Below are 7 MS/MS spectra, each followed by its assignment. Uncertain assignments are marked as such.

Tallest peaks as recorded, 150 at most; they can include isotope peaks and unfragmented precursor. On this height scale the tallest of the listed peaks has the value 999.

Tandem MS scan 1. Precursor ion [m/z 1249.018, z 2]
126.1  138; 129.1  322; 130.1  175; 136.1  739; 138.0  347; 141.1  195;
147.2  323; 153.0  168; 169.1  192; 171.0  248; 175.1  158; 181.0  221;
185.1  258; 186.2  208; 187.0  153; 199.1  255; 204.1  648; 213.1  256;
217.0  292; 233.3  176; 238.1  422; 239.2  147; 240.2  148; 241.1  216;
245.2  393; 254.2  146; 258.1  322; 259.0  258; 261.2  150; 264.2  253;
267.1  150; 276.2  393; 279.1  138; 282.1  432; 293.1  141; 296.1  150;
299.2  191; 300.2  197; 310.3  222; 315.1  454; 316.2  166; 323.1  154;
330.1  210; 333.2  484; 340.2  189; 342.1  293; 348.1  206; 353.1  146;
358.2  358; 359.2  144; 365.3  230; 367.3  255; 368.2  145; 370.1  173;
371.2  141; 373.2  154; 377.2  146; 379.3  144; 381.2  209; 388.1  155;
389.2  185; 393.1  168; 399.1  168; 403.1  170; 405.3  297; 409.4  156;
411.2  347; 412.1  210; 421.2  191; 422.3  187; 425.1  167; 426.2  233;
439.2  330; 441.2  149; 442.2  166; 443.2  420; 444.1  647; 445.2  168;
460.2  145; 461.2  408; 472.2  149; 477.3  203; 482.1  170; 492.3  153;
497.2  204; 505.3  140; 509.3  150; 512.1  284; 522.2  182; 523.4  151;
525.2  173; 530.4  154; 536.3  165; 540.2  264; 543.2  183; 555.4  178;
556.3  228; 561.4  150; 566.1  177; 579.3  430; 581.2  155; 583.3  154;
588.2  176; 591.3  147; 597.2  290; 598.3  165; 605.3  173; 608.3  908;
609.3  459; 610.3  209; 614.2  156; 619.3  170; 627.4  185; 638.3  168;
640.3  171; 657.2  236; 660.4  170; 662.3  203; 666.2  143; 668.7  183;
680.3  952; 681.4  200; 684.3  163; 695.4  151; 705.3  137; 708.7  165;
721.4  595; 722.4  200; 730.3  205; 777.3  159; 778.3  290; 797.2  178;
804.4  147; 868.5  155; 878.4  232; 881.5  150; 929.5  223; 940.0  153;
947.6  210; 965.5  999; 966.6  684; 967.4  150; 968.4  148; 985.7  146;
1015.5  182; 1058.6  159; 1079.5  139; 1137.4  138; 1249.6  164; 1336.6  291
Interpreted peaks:
129.1  y1-H2O
147.2  y1
181.0  b2-H2O
199.1  b2
204.1  y2
282.1  b3-H3PO4
333.2  y3
411.2  b4-H3PO4
443.2  y4-H2O
461.2  y4
540.2  b5-H3PO4
597.2  b6-H3PO4
608.3  y5
609.3  y5 isotope
638.3  b5
695.4  b6
721.4  y6
722.4  y6 isotope
778.3  b7-H3PO4
868.5  y7
965.5  y8
966.6  y8 isotope
1079.5  y9
1336.6  y11
Ranking:
  TPT(ph)EEGT(ph)PTSEQNPFLFQEGK	very low
  T(ph)PTEEGT(ph)PTSEQNPFLFQEGK	very low
  TPTEEGT(ph)PTS(ph)EQNPFLFQEGK	very low
  TPT(ph)EEGTPTS(ph)EQNPFLFQEGK	very low
These differ only in where the modification sits.
Source protein: Ankyrin-2 (Ank2, Q8C8R3)

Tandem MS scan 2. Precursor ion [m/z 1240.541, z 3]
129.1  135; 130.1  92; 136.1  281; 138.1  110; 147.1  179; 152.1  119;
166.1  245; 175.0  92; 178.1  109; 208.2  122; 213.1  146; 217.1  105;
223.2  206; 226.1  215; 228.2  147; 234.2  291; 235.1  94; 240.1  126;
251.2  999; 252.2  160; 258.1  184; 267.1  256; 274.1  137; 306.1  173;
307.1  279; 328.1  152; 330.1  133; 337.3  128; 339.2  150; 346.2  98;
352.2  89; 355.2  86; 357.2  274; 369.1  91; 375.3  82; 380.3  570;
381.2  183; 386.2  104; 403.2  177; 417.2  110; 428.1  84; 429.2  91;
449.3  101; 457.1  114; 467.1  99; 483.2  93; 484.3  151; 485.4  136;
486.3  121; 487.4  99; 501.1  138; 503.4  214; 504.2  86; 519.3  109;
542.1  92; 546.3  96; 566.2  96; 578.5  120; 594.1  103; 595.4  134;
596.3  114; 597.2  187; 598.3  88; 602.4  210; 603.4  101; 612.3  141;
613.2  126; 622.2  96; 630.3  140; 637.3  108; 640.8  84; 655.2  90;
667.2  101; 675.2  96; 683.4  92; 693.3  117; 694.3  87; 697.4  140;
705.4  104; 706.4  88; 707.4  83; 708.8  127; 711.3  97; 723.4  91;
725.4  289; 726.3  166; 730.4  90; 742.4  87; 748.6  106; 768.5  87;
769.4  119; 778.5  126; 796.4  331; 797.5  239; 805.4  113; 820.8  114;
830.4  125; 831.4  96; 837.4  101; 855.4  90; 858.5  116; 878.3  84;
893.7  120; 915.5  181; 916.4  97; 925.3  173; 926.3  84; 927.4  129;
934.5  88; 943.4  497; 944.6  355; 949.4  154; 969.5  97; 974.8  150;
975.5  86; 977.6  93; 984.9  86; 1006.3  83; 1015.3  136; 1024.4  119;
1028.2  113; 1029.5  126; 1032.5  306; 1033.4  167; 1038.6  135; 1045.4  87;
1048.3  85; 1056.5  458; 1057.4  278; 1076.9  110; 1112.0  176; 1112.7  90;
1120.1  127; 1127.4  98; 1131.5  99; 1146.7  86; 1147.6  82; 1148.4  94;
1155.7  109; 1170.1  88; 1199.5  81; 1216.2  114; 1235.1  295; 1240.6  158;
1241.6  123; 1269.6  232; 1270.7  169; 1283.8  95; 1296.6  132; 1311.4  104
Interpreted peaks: none made
Ranking: no confident match

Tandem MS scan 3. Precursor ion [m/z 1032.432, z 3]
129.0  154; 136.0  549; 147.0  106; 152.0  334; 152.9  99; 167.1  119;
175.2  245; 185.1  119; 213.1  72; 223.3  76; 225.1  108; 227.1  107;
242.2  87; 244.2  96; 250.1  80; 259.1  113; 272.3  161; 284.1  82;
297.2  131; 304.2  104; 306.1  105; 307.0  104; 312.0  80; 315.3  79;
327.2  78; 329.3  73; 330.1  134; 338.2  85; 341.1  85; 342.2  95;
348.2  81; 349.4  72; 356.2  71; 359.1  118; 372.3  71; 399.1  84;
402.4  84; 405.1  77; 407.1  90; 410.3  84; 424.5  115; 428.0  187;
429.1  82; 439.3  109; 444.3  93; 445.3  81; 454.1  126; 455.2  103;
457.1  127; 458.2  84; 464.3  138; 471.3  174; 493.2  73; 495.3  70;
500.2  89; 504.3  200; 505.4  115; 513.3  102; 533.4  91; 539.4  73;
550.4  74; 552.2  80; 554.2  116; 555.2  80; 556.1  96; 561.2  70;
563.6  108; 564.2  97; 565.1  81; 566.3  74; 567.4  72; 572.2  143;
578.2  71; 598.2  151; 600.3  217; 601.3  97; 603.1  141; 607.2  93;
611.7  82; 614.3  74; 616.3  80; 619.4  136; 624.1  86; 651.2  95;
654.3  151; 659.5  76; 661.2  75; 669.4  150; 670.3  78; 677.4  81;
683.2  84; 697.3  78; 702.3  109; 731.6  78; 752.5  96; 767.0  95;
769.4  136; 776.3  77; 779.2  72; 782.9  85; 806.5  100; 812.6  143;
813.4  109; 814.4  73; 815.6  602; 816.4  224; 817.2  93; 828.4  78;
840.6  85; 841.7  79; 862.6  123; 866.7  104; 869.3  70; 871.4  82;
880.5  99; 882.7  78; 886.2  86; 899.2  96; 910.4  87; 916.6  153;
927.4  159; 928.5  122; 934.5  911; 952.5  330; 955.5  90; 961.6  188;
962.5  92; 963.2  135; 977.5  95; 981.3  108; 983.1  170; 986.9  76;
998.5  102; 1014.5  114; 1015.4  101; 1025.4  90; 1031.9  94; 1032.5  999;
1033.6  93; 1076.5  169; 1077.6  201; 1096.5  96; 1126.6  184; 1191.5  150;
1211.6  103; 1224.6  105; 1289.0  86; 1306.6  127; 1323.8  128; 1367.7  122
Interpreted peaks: none made
Ranking: no peptide assigned

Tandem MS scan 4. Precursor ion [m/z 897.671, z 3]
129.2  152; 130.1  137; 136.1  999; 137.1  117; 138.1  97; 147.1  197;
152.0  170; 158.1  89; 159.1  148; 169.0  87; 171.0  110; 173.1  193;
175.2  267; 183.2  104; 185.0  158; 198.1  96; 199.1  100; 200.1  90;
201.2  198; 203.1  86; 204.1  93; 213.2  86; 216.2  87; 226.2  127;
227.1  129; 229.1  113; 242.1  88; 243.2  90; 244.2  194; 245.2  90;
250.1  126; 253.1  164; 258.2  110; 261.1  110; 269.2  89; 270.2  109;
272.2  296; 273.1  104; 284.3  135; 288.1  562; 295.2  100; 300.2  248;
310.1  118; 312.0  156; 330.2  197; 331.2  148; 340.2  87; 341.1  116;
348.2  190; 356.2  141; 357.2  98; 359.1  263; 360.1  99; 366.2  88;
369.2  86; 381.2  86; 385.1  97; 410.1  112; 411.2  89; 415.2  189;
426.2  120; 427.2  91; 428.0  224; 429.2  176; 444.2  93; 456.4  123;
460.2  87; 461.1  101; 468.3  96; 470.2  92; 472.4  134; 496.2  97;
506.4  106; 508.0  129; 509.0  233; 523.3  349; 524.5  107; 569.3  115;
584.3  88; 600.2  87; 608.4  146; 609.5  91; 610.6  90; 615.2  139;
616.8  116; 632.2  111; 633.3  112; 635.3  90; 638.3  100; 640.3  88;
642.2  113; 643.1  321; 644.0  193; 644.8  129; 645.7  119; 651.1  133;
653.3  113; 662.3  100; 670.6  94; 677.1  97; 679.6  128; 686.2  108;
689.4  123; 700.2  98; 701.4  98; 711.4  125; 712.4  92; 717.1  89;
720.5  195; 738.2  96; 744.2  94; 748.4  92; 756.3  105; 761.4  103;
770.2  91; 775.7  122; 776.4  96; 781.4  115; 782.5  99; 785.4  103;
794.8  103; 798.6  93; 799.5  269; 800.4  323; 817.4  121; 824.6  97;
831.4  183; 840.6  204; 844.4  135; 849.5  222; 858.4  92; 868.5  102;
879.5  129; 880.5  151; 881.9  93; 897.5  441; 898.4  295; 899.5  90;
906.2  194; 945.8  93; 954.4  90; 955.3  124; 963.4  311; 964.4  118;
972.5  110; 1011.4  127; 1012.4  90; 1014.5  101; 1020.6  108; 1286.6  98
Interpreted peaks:
173.1  b2
175.2  y1
272.2  y2
288.1  b3
341.1  b4-H2O
359.1  b4
426.2  y4
523.3  y5
524.5  y5 isotope
616.8  y11++
700.2  b7 or y12++
879.5  y8
Ranking:
  DGDALDLEES(ph)S(ph)S(ph)SEHAERPPGPR	medium
  DGDALDLEES(ph)S(ph)SS(ph)EHAERPPGPR	very low
These differ only in where the modification sits.
Source protein: Alpha-2A adrenergic receptor (Adra2a, Q01338)

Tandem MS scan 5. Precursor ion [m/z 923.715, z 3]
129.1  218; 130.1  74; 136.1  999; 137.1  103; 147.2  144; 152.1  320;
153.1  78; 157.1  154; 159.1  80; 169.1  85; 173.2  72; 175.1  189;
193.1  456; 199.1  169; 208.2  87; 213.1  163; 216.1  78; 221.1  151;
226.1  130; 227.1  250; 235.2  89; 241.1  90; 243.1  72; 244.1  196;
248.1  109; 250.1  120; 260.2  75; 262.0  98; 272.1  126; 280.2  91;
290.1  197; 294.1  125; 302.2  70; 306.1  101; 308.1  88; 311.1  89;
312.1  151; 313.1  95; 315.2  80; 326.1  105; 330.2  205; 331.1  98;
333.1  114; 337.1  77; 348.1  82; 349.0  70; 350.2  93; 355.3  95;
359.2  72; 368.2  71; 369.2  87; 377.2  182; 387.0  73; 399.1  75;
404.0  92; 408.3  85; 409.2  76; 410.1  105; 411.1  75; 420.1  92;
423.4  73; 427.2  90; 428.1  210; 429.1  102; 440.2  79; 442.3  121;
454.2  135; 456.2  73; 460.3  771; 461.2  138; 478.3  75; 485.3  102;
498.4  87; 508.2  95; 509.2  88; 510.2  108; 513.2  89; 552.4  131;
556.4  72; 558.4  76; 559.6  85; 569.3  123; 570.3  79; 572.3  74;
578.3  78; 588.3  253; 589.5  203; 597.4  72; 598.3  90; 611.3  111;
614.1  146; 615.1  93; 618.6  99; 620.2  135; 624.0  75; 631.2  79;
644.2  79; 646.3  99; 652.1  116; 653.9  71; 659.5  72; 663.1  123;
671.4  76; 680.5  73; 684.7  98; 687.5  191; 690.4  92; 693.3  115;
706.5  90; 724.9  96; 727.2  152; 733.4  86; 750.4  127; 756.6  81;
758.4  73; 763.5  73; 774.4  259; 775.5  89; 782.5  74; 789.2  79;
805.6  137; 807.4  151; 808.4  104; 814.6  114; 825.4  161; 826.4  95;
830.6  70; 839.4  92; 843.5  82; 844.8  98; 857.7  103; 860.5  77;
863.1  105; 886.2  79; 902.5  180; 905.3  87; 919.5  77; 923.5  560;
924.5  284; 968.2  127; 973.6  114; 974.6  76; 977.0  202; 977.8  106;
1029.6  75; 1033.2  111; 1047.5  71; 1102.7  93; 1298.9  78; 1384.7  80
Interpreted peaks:
136.1  imm Y
157.1  y1-H2O
175.1  y1
193.1  a2
221.1  b2
280.2  a3
290.1  b3-H2O
308.1  b3
377.2  b4-H3PO4
442.3  y4-H2O
460.3  y4
461.2  y4 isotope
588.3  y5
687.5  y6
774.4  y7
775.5  y7 isotope
902.5  y8
973.6  y9
974.6  y9 isotope
Ranking:
  GYSS(ph)PEPDIQDSSGS(ph)EAQSVKPSTR	low
  GYSS(ph)PEPDIQDSS(ph)GSEAQSVKPSTR	very low
  GYSS(ph)PEPDIQDS(ph)SGSEAQSVKPSTR	very low
These differ only in where the modification sits.

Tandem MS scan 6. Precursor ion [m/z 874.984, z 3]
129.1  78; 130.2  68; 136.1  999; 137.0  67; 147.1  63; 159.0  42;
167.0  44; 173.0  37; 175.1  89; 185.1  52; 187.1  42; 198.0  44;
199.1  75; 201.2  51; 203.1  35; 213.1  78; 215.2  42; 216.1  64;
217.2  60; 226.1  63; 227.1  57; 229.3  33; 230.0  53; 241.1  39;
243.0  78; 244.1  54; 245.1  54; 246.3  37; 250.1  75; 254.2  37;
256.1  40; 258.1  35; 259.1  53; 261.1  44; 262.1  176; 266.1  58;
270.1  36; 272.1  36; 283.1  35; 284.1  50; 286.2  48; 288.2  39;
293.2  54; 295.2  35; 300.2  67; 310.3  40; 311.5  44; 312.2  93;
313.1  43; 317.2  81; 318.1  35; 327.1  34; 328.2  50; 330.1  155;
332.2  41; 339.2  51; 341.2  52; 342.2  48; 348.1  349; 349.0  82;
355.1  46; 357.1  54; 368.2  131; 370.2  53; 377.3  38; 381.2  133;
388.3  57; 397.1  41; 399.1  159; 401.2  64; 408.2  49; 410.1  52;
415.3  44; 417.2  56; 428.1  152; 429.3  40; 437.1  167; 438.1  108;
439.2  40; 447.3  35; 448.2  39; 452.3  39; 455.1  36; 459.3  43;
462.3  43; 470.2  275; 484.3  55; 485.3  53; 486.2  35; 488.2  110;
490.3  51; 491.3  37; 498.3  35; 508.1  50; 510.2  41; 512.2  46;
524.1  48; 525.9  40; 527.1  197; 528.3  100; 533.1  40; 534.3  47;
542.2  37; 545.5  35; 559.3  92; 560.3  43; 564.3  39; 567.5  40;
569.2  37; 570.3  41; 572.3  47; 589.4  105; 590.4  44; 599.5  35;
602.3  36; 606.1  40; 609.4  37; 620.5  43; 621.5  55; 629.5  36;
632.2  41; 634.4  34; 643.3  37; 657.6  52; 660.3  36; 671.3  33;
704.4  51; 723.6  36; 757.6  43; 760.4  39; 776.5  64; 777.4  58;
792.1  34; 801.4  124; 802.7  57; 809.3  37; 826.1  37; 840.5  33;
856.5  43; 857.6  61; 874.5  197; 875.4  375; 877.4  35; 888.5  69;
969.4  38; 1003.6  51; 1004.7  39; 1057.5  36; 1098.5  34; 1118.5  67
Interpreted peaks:
136.1  imm Y
175.1  y1
226.1  b2
262.1  y2
341.2  b3
377.3  y3
490.3  y4
589.4  y5
590.4  y5 isotope
671.3  b5
801.4  y7
888.5  y8
1118.5  y10
Ranking:
  KPDYS(ph)S(ph)S(ph)EEELDDSPDVLDSR	low
  KPDY(ph)SS(ph)S(ph)EEELDDSPDVLDSR	very low
  KPDY(ph)S(ph)SS(ph)EEELDDSPDVLDSR	very low
  KPDY(ph)S(ph)S(ph)SEEELDDSPDVLDSR	very low
These differ only in where the modification sits.
Source protein: Biorientation of chromosomes in cell division protein 1-like 1 (Bod1l, E9Q6J5)

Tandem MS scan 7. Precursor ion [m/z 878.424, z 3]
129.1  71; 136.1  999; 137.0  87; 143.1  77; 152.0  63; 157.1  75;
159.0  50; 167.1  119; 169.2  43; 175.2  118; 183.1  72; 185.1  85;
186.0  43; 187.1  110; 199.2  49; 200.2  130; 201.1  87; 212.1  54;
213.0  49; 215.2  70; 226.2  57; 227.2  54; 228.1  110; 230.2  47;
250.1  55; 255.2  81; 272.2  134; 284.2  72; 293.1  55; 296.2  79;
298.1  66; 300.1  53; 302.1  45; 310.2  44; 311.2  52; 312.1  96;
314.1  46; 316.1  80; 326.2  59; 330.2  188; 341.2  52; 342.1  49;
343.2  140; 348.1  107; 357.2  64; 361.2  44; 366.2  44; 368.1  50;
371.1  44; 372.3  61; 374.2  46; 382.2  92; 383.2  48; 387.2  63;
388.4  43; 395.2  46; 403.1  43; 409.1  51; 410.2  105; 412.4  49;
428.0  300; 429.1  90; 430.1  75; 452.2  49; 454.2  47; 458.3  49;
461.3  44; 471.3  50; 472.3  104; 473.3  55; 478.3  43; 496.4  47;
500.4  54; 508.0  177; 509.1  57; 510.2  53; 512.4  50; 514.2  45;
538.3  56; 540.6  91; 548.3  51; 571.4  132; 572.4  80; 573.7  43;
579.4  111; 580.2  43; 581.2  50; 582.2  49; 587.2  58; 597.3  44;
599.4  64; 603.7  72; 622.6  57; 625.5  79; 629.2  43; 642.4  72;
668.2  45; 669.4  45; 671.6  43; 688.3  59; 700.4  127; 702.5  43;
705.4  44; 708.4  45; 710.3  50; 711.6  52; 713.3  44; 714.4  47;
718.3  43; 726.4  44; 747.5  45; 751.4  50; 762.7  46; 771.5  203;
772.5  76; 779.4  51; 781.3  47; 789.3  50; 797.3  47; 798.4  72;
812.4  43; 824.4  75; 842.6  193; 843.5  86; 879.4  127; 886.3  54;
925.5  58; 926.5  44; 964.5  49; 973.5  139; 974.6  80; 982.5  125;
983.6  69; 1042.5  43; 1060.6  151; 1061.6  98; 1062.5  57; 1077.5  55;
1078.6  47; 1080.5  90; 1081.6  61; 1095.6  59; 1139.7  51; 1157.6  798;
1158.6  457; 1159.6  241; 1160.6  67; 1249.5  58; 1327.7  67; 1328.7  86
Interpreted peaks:
175.2  y1
187.1  a2
215.2  b2
255.2  y2-NH3
272.2  y2
284.2  b3-H3PO4
343.2  y3
382.2  b3
461.3  b4-H2O
472.3  y4
571.4  y5
579.4  y11++
700.4  y6
726.4  b7-H3PO4
771.5  y7
772.5  y7 isotope
824.4  b7
842.6  y8
843.5  y8 isotope
925.5  b9-H3PO4
926.5  b9-H3PO4 isotope
973.5  y9
974.6  y9 isotope
982.5  b10-H3PO4
983.6  b10-H3PO4 isotope
1060.6  y10
1061.6  y10 isotope
1080.5  b10
1095.6  b11-H3PO4
1157.6  y11
1158.6  y11 isotope
1327.7  y13
Ranking:
  TLS(ph)PSEEAQGLLGLPSMAAEVEAPR	fairly high
  TLSPS(ph)EEAQGLLGLPSMAAEVEAPR	very low
These differ only in where the modification sits.
Source protein: 3',5'-cyclic-AMP phosphodiesterase 4A (Pde4a, O89084)

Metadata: Species of origin: Mus musculus. Instrument = Orbitrap Fusion Lumos. The fragment scans are low resolution (about ±0.5 m/z).